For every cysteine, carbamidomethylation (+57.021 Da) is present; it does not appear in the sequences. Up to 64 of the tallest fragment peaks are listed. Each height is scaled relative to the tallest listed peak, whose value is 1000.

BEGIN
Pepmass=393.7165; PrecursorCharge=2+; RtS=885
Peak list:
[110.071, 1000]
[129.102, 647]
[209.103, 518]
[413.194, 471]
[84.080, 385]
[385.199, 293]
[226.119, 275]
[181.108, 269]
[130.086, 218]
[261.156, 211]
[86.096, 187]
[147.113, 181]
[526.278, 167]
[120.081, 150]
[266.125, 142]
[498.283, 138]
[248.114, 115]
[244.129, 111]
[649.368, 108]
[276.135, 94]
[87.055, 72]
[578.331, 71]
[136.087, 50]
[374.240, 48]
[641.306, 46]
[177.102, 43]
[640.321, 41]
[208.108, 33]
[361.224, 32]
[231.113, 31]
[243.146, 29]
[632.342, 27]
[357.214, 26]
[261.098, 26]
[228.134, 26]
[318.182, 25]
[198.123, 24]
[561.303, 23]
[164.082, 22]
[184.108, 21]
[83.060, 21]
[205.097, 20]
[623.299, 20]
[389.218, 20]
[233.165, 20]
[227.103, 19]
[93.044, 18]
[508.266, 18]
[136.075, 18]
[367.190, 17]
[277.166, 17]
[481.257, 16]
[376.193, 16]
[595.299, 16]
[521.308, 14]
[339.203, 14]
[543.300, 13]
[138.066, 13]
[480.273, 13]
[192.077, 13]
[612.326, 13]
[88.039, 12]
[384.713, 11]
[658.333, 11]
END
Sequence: HAGFLNK (0.99)
Chemical formula: C36H55N11O9
Precursor error: +0.0 ppm
Matched intensity: 88%
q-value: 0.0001
Protein: magnesium-protoporphyrin IX monomethyl ester (oxidative) cyclase (KIW84_032779, A0A9D4XUV2)
Protein's organism: Pisum sativum
Residues the ladder does not order: none
Peaks accounted for:
147.113 y1
261.156 y2
374.240 y3
521.308 y4
578.331 y5
649.368 y6
209.103 b2
266.125 b3
413.194 b4
526.278 b5
640.321 b6
129.102 y1-H2O
130.086 y1-NH3
243.146 y2-H2O
244.129 y2-NH3
357.214 y3-NH3
561.303 y5-NH3
632.342 y6-NH3
248.114 b3-H2O
508.266 b5-H2O
623.299 b6-NH3
181.108 a2
498.283 a5
612.326 a6
384.713 prec-H2O^2
385.199 prec-NH3^2
177.102 internal GF-CO
205.097 internal GF
228.134 internal LN
276.135 internal AGF
318.182 internal GFL
389.218 internal AGFL
84.080 immonium K-NH3
86.096 immonium L/I
87.055 immonium N
110.071 immonium H
120.081 immonium F

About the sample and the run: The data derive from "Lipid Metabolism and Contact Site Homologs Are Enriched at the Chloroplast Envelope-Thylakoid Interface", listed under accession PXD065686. This one is from Lathyrus oleraceus. Proteins were subjected to digestion with trypsin. Mass spectrometer used: Orbitrap Eclipse.